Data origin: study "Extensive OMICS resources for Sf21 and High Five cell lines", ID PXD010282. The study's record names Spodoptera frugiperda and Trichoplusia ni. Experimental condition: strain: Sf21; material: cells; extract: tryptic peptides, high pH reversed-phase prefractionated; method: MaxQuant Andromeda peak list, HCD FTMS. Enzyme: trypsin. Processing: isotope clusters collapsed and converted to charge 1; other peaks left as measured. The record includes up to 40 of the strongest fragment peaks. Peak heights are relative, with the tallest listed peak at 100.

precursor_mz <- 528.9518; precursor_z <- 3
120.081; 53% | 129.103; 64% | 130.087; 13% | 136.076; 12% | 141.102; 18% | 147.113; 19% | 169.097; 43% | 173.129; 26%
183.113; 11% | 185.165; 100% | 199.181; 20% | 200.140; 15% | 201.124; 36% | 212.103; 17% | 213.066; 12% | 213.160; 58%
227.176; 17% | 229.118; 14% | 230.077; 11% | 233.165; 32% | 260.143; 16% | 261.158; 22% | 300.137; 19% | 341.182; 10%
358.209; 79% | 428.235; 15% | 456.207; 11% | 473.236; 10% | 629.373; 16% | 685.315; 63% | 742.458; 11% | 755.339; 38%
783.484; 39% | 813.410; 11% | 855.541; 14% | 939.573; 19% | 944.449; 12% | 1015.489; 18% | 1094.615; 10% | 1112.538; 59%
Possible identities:
* VLLFPAMKPDDPNK | 0.99
Modified residues: none
Precursor error: -2.9 ppm
Explained intensity: 72%
Stretches of unproven order: V1-L2, L3-F4, P9-D10
Ion assignments:
a2 185.17
y3 358.21
y1-H2O 129.10
y6 685.32
y10 1112.54
b2 213.16
imm F 120.08
PA internal 169.10
y2 261.16
LL-CO internal 199.18
y1 147.11
PAM internal 300.14
PA-CO internal 141.10
y9 1015.49
PN internal 212.10
LL internal 227.18
MK internal 260.14
PAMK internal 428.24
y1-NH3 130.09
y8 944.45
y4-NH3 456.21
y7 813.41
y4 473.24
b10-H2O 1094.62
y3-NH3 341.18